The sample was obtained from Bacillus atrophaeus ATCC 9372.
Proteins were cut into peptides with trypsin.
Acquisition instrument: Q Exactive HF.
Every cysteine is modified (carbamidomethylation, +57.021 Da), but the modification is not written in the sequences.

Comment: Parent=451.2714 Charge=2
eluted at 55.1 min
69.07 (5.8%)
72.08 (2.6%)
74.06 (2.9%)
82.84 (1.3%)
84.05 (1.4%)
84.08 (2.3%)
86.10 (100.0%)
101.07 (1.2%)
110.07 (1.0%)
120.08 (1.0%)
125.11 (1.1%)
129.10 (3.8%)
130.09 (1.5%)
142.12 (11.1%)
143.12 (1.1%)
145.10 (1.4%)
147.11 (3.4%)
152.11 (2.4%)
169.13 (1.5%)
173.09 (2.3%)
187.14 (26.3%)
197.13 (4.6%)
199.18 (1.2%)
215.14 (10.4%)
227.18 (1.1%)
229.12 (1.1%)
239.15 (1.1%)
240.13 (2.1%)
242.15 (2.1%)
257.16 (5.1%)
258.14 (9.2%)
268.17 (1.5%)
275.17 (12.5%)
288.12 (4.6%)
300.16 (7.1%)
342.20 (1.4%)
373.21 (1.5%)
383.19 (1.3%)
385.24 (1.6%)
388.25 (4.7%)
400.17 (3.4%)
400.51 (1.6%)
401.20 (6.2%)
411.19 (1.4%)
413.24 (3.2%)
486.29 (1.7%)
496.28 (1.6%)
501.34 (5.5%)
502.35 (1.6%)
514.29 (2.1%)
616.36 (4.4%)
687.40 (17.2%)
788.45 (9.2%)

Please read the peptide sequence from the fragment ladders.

The precursor, m/z 451.2714 with charge state 2+, has neutral mass 900.528 Da.

y ladder from the C-terminus, baseline water + proton = 19.018:
y1 147.11: +128.09 = K
y2 275.17: +128.06 = Q
y3 388.25: +113.08 = L/I
y4 501.34: +113.09 = L/I
y5 616.36: +115.02 = D
y6 687.40: +71.04 = A
y7 788.45: +101.05 = T
Remaining mass between the last y ion and MH+: 113.09 = L/I

b series (read from the N-terminus; start 1.007, a proton):
b2 215.14: +214.13 = maybe L/I + T; order not shown
b ion 401.20: +186.06 = maybe W, or A + D, or E + G; order not shown
b ion 514.29: +113.09 = L/I
Last b ion to whole peptide (MH+, less water): 369.23 = residues left unassigned

The peptide matched here is ITADLIQK; its mass is calculated as 900.528 Da. These steps cannot tell L from I.

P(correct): 0.99
Marked peaks: 86.10: L/I immonium; 187.14: a2; 687.40: y6; 275.17: y2; 215.14: b2; 258.14: y2-NH3; 788.45: y7; 300.16: internal ADL; 401.20: b4; 501.34: y4; 257.16: y2-H2O; 388.25: y3; 288.12: internal TAD; 197.13: b2-H2O; 616.36: y5; 129.10: y1-H2O; 147.11: y1; 413.24: internal ADLI; 74.06: T immonium; 84.08: K-NH3 immonium; 173.09: internal TA; 514.29: b5; 242.15: internal IQ; 486.29: a5; 496.28: b5-H2O; 373.21: a4; 130.09: y1-NH3; 268.17: b3-H2O; 84.05: Q-NH3 immonium; 145.10: internal TA-CO; 342.20: internal DLI; 383.19: b4-H2O; 101.07: Q immonium; 199.18: internal LI-CO; 227.18: internal LI; 229.12: internal DL